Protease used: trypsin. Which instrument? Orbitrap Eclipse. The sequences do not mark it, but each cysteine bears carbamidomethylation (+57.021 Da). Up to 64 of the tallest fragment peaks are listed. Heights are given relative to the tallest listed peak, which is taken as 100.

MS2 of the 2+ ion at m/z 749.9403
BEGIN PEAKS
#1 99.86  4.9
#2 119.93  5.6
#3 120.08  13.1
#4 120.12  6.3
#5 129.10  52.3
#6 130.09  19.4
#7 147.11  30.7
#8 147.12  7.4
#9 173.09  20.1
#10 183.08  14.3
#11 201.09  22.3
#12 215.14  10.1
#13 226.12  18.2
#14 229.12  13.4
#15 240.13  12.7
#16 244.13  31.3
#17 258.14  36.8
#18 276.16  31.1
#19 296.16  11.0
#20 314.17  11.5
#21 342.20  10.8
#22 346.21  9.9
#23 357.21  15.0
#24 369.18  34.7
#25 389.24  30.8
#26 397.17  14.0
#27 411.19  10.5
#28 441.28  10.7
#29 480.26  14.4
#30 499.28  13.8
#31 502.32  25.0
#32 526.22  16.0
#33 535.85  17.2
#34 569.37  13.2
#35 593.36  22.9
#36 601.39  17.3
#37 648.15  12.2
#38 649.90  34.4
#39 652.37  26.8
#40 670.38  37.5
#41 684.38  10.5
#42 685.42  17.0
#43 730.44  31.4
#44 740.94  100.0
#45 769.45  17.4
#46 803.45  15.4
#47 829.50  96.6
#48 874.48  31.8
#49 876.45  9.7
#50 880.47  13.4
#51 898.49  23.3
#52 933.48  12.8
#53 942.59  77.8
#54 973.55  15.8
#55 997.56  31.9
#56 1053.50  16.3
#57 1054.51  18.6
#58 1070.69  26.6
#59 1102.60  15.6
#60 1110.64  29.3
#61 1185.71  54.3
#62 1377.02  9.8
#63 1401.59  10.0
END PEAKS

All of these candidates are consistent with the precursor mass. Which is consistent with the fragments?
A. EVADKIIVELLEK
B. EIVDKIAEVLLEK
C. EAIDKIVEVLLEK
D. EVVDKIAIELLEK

It's C: EAIDKIVEVLLEK.

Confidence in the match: 0.99
Interpreted peaks:
129.10	y1-H2O
130.09	y1-NH3
147.11	y1
173.09	a2
183.08	b2-H2O
201.09	b2
229.12	ID internal
244.13	DK internal
258.14	y2-H2O
276.16	y2
296.16	b3-H2O
314.17	b3
357.21	y6-NH3(2+)
389.24	y3
411.19	b4-H2O
499.28	b9(2+)
502.32	y4
535.85	y9(2+)
593.36	y10(2+)
601.39	y5
649.90	y11(2+)
652.37	b6-H2O
670.38	b6
685.42	y12(2+)
730.44	y6
740.94	parent-H2O(2+)
769.45	b7
829.50	y7
898.49	b8
942.59	y8
997.56	b9
1070.69	y9
1110.64	b10
1185.71	y10